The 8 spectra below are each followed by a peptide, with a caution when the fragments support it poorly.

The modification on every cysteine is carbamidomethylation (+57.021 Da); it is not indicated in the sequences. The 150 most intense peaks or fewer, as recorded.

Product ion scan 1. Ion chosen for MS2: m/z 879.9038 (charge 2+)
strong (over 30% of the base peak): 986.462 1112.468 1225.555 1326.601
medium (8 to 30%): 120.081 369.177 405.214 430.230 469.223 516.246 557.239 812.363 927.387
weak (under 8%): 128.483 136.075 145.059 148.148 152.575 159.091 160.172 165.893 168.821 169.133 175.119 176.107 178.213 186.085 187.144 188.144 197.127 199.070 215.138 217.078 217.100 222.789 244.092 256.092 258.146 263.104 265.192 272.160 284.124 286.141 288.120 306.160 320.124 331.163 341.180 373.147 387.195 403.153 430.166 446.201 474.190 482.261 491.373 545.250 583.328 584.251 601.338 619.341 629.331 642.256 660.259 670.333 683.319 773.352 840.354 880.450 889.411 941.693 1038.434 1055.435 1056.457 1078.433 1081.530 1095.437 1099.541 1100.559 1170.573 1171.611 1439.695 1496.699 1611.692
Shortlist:
* DTGEWALPGGMVDPGEK | 99%
Annotation:
| m/z | ion |
|---|---|
| 159.091 | immonium W |
| 199.070 | b2-H2O |
| 217.078 | b2 |
| 256.092 | b3-H2O |
| 258.146 | y2-H2O |
| 284.124 | int PGE |
| 288.120 | int TGE |
| 369.177 | int VDPG |
| 373.147 | int GEW |
| 403.153 | b4 |
| 430.230 | y4 |
| 545.250 | y5 |
| 557.239 | int PGGMVD |
| 642.256 | b6-H2O |
| 660.259 | b6 |
| 670.333 | y13-NH3++ |
| 773.352 | b7 |
| 889.411 | y9 |
| 986.462 | y10 |
| 1081.530 | y11-H2O |
| 1099.541 | y11 |
| 1170.573 | y12 |

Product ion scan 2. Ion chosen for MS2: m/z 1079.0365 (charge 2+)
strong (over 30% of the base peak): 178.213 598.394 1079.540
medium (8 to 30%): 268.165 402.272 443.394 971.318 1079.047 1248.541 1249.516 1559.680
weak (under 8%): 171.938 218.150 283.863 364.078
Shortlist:
* KAEESQQSSEGSPVDPVAIAK | 60%
Annotation:
| m/z | ion |
|---|---|
| 218.150 | y2 |
| 268.165 | int PVA |
| 402.272 | y4 |
| 598.394 | y6 |
| 1079.047 | precursor++ |
| 1248.541 | b12 |
| 1559.680 | b15 |

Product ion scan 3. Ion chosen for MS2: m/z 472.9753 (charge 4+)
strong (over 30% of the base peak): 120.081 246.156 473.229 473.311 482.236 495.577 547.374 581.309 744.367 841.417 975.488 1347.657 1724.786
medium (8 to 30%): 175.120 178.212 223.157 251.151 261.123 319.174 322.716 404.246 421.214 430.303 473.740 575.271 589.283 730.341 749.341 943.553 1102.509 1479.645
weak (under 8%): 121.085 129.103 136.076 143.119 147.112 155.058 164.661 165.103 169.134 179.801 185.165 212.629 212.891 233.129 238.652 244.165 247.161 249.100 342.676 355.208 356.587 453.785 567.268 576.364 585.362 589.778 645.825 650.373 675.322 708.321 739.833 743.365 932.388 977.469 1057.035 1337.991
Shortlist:
* FQEHGLSDSREELDAR | 99%
Annotation:
| m/z | ion |
|---|---|
| 120.081 | immonium F |
| 121.085 | immonium F M+1 |
| 175.120 | y1 |
| 246.156 | y2 |
| 247.161 | y2 M+1 |
| 495.577 | y13+++ |
| 589.283 | y10++ |
| 645.825 | y11++ |
| 708.321 | b12++ |
| 975.488 | y8 |
| 1347.657 | y12 |
| 1724.786 | y15-NH3 |

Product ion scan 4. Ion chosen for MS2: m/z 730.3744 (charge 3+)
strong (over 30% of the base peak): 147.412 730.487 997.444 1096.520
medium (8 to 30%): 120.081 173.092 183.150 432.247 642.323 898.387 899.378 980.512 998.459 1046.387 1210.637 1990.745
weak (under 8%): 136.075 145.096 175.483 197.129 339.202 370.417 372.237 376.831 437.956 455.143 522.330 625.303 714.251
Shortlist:
* TANINQPIQIVVSNEEEYK | 90%
Annotation:
| m/z | ion |
|---|---|
| 136.075 | immonium Y |
| 145.096 | a2 |
| 173.092 | b2 |
| 339.202 | int QPI |
| 625.303 | b6-NH3 |
| 642.323 | b6 |
| 898.387 | y7 |
| 980.512 | b9 |
| 997.444 | y8 |
| 1096.520 | y9 |

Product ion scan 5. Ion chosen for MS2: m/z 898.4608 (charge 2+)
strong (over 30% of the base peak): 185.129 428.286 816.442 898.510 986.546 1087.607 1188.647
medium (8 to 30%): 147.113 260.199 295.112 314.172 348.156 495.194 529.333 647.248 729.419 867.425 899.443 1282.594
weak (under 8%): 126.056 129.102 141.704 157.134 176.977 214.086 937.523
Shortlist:
* IAEFM(+15.99)TTGLSEATPALK | 99%
Annotation:
| m/z | ion |
|---|---|
| 129.102 | y1-H2O |
| 147.113 | y1 |
| 157.134 | a2 |
| 185.129 | b2 |
| 260.199 | y2 |
| 295.112 | int FM(+15.99) |
| 314.172 | b3 |
| 348.156 | int AEF |
| 428.286 | y4 |
| 495.194 | int AEFM(+15.99) |
| 529.333 | y5 |
| 729.419 | y7 |
| 816.442 | y8 |
| 986.546 | y10 |
| 1087.607 | y11 |
| 1188.647 | y12 |

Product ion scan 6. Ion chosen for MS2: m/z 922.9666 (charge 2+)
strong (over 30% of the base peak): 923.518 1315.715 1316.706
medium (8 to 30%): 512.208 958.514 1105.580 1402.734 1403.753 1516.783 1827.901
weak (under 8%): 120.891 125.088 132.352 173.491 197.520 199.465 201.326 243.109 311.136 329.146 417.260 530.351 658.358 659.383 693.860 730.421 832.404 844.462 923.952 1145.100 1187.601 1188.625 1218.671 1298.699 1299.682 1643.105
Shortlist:
* EAQNSPLFNNAEINRK | 99%
Annotation:
| m/z | ion |
|---|---|
| 243.109 | int QN |
| 311.136 | b3-H2O |
| 329.146 | b3 |
| 417.260 | y3 |
| 512.208 | b5-H2O |
| 530.351 | y4 |
| 658.358 | y11++ |
| 659.383 | y5 |
| 730.421 | y6 |
| 844.462 | y7 |
| 958.514 | y8 |
| 1105.580 | y9 |
| 1218.671 | y10 |
| 1298.699 | y11-NH3 |
| 1315.715 | y11 |
| 1402.734 | y12 |
| 1516.783 | y13 |

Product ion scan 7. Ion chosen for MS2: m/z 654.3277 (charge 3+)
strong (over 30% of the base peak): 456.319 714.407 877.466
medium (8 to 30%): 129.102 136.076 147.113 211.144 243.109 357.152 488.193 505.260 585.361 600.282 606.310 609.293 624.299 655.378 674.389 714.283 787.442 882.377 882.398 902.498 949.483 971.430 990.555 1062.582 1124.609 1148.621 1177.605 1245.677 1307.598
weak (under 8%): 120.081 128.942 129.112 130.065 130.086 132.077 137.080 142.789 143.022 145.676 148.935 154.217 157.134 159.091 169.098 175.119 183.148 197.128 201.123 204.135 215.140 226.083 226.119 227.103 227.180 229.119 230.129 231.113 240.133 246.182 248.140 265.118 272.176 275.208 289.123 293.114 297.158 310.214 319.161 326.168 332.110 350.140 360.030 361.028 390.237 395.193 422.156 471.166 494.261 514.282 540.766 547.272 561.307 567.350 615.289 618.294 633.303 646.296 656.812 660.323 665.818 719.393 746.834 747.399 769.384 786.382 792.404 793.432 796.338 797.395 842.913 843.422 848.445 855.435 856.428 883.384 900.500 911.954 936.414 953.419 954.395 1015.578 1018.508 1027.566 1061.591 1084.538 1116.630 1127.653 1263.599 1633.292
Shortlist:
* NQNMPEVSAIYEEPLVK | 99%
Annotation:
| m/z | ion |
|---|---|
| 129.102 | y1-H2O |
| 130.086 | y1-NH3 |
| 136.076 | immonium Y |
| 137.080 | immonium Y M+1 |
| 147.113 | y1 |
| 183.148 | int PL-CO |
| 201.123 | int EV-CO |
| 211.144 | int PL |
| 226.083 | b2-NH3 |
| 227.103 | int PE |
| 229.119 | int EV |
| 243.109 | b2 |
| 246.182 | y2 |
| 265.118 | int YE-CO |
| 293.114 | int YE |
| 310.214 | int PLV |
| 357.152 | b3 |
| 422.156 | int YEE |
| 456.319 | y4 |
| 471.166 | b4-NH3 |
| 488.193 | b4 |
| 567.350 | y5-H2O |
| 585.361 | y5 |
| 714.283 | b6 |
| 714.407 | y6 |
| 796.338 | b7-NH3 |
| 877.466 | y7 |
| 882.377 | b8-H2O |
| 883.384 | b8-H2O M+1 |
| 953.419 | b9-H2O |
| 954.395 | b9-NH3 |
| 971.430 | b9 |
| 990.555 | y8 |
| 1061.591 | y9 |
| 1148.621 | y10 |

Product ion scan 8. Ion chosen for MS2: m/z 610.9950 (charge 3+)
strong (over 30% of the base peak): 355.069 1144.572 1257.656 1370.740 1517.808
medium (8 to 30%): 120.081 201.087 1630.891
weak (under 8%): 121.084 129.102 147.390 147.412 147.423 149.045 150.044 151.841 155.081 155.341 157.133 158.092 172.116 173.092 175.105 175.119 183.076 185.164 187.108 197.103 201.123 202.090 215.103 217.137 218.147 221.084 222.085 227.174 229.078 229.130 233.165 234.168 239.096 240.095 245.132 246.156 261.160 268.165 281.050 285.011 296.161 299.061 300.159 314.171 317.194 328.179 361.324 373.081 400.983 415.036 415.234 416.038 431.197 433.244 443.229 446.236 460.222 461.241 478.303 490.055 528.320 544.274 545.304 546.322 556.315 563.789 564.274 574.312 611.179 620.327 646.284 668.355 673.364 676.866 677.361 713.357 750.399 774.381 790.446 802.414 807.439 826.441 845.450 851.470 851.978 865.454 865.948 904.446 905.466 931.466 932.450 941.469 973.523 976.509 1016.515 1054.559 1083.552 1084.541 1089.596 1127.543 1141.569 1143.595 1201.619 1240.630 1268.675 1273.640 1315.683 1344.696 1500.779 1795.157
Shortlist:
* EAIFIIGREEQVEAAR | 99%
Annotation:
| m/z | ion |
|---|---|
| 120.081 | immonium F |
| 121.084 | immonium F M+1 |
| 158.092 | y1-NH3 |
| 173.092 | a2 |
| 175.119 | y1 |
| 183.076 | b2-H2O |
| 201.087 | b2 |
| 202.090 | b2 M+1 |
| 227.174 | int II |
| 229.130 | y2-NH3 |
| 233.165 | int IF-CO |
| 234.168 | int IF-CO M+1 |
| 246.156 | y2 |
| 261.160 | int IF |
| 296.161 | b3-H2O |
| 314.171 | b3 |
| 317.194 | y3 |
| 328.179 | y6-H2O++ |
| 433.244 | a4 |
| 443.229 | b4-H2O |
| 446.236 | y4 |
| 461.241 | b4 |
| 544.274 | y9++ |
| 545.304 | y5 |
| 556.315 | b5-H2O |
| 563.789 | y10-H2O++ |
| 564.274 | y10-NH3++ |
| 620.327 | y11-H2O++ |
| 673.364 | y6 |
| 676.866 | y12-H2O++ |
| 677.361 | y12-H2O++ M+1 |
| 750.399 | y13-H2O++ |
| 802.414 | y7 |
| 807.439 | y14-NH3++ |
| 851.470 | y15++ |
| 851.978 | y15++ M+1 |
| 1127.543 | y10-NH3 |
| 1144.572 | y10 |
| 1240.630 | y11-NH3 |
| 1257.656 | y11 |
| 1268.675 | b11-H2O |
| 1370.740 | y12 |
| 1500.779 | y13-NH3 |
| 1517.808 | y13 |
| 1630.891 | y14 |

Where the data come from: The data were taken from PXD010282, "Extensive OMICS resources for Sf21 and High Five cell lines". Species in the dataset: Spodoptera frugiperda and Trichoplusia ni. Digestion was done with trypsin. Fragment peaks have been charge-reduced to 1+ wherever their charge could be determined.